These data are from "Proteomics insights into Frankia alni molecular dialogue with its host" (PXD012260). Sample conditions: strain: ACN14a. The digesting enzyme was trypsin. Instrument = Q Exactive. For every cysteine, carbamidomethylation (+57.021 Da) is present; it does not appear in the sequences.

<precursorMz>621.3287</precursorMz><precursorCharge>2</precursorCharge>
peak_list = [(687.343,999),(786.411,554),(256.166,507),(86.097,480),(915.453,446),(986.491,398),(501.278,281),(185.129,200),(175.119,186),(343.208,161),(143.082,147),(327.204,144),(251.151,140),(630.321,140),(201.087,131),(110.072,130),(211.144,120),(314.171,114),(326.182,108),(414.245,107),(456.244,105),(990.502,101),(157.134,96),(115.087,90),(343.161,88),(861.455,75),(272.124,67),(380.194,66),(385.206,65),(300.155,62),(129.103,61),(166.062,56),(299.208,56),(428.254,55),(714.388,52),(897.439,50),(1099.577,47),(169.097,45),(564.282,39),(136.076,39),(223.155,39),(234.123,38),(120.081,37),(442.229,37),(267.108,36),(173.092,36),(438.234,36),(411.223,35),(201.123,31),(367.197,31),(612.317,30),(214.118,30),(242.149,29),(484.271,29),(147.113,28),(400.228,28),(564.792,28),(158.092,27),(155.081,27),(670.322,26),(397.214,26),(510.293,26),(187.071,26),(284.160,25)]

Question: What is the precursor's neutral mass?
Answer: (m/z − 1.00728) × 2 = 1240.643 Da.

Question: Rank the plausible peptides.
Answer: AALAEVGESAPAR [firm]

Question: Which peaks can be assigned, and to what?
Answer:
ion	m/z
y1	175.119
y3	343.208
y4	414.245
y5	501.278
y6	630.321
y7	687.343
y8	786.411
y9	915.453
y10	986.491
y11	1099.577
b2	143.082
b3	256.166
b4	327.204
b5	456.244
y1-NH3	158.092
y3-NH3	326.182
y7-NH3	670.322
y9-H2O	897.439
b5-H2O	438.234
a2	115.087
a4	299.208
a5	428.254
parent-H2O++	612.317
internal AL-CO	157.134
internal AP	169.097
internal AE-CO	173.092
internal AL	185.129
internal GE	187.071
internal AE	201.087
internal AEV	300.155
internal LAE	314.171
internal ALAE	385.206
imm(L/I)	86.097

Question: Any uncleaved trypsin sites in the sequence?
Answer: Zero missed sites.

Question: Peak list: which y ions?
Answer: y1, y3, y4, y5, y6, y7, y8, y9, y10 and y11.